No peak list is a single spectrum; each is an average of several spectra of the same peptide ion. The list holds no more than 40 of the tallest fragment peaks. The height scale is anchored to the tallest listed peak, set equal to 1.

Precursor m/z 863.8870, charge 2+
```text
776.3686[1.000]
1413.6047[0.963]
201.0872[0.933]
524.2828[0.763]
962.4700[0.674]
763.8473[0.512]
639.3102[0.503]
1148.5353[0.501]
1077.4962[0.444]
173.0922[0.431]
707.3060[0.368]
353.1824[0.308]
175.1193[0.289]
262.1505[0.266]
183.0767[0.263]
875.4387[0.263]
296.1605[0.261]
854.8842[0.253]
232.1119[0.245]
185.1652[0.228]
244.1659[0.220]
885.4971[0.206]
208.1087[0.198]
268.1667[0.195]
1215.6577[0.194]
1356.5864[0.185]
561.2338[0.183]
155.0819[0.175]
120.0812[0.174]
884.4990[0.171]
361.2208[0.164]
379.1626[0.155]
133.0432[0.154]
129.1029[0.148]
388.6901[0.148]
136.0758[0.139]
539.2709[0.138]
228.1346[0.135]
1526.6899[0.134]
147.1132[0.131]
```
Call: EAIGY(no2)ADSVHDYVSR, firm, 99%
Mods: nitration on Y5
Monoisotopic mass: 1725.7594 Da
From protein: Bacterioferritin (bfr, P0ABD3)
Taxon: Escherichia coli
Order not shown by the fragments: E1-A2
Fragment annotation:
136.0758	imm Y
173.0922	a2
175.1193	y1
183.0767	b2-H2O
201.0872	b2
262.1505	y2
296.1605	b3-H2O
353.1824	b4-H2O
361.2208	y3
379.1626	internal IGY(no2)
524.2828	y4
561.2338	b5-H2O
639.3102	y5
707.3060	y12++
763.8473	y13++
776.3686	y6
854.8842	precursor-H2O++
875.4387	y7
962.4700	y8
1077.4962	y9
1148.5353	y10
1356.5864	y11
1413.6047	y12
1526.6899	y13

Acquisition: Sample organism: Escherichia coli. Fragmentation: HCD.